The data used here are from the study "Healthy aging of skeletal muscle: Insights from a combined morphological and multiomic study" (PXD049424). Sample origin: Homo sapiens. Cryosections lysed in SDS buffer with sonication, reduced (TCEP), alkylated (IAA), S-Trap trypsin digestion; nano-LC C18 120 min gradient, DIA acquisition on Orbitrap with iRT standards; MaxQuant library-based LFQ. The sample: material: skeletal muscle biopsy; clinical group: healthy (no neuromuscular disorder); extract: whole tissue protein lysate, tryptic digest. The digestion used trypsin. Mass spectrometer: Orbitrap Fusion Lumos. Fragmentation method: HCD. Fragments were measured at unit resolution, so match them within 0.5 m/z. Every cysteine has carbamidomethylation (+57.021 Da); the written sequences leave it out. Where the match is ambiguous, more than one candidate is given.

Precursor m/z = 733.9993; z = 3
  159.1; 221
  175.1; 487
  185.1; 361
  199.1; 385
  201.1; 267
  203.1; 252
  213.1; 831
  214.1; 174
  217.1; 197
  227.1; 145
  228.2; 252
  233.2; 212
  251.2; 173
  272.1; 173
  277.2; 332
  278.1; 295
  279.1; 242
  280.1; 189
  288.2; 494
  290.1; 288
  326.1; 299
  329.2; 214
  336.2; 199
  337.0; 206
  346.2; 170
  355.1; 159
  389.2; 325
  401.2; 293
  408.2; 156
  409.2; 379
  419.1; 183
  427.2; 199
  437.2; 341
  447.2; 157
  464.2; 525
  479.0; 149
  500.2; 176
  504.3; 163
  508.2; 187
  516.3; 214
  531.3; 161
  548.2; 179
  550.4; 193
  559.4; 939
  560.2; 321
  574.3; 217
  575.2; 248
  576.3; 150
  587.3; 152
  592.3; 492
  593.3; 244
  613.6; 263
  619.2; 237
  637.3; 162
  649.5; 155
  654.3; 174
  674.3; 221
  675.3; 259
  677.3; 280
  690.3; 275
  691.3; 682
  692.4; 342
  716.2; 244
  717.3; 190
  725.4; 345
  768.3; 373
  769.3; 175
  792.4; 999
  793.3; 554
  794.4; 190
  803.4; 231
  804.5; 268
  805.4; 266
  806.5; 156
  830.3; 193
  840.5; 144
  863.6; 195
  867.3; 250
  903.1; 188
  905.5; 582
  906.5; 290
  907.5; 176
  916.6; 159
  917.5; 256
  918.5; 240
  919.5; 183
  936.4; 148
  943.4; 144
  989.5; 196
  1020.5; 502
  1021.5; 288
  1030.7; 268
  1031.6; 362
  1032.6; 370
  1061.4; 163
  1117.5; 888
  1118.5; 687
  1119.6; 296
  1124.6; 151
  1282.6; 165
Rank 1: AMFECEVSEPDITVQWMK, probability 99%
Theoretical neutral mass: 2198.9686 Da | Error: +3.4 ppm | Intensity explained: 41% | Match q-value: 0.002 | Protein: Titin (TTN, Q8WZ42) | Measured neutral mass: 2198.976 Da
Fragment assignments: 159.1 -> imm(W), 175.1 -> a2, 185.1 -> b2-H2O, 203.1 -> b2, 278.1 -> y2, 346.2 -> y5++, 447.2 -> y3-NH3, 464.2 -> y3, 559.4 -> y9++, 574.3 -> y4-H2O, 575.2 -> y4-NH3, 592.3 -> y4, 593.3 -> y4 iso1, 674.3 -> y5-NH3, 691.3 -> y5, 692.4 -> y5 iso1, 768.3 -> b6, 769.3 -> b6 iso1, 792.4 -> y6, 793.3 -> y6 iso1, 867.3 -> b7, 905.5 -> y7, 906.5 -> y7 iso1, 936.4 -> b8-H2O, 1020.5 -> y8, 1021.5 -> y8 iso1, 1117.5 -> y9, 1118.5 -> y9 iso1